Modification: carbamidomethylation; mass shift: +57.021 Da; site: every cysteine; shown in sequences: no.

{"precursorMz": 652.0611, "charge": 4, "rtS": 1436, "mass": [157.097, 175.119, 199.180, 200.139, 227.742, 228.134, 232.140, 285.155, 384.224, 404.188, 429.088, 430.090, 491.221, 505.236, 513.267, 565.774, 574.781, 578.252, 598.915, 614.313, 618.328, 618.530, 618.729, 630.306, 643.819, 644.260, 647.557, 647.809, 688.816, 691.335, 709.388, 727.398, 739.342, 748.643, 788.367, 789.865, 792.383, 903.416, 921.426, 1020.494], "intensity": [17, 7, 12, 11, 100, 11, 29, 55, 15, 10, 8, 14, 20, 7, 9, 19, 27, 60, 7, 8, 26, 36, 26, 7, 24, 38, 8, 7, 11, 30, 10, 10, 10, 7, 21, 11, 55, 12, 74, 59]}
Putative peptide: IINLDNESQTTSSSNNEKPEQEK, tentative
Measured neutral mass: 2604.215 Da
Identified fragments:
a2 199.180
y5 630.306
parent-H2O⁴⁺ 647.557
parent-NH3⁴⁺ 647.809
y12²⁺ 688.816
y13²⁺ 739.342
y14²⁺ 789.865
Further peaks fit a co-eluting peptide: GVQVETISSGDGR (2+), giving b2 157.097, y1 175.119, y2 232.140, b3 285.155, b4 384.224, y4 404.188, y5 491.221, b5 513.267, y6 578.252, b6 614.313, y7 691.335, b7 727.398, y8 792.383, y9 921.426, y10 1020.494

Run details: Digested with trypsin. Spectra were acquired by HCD fragmentation.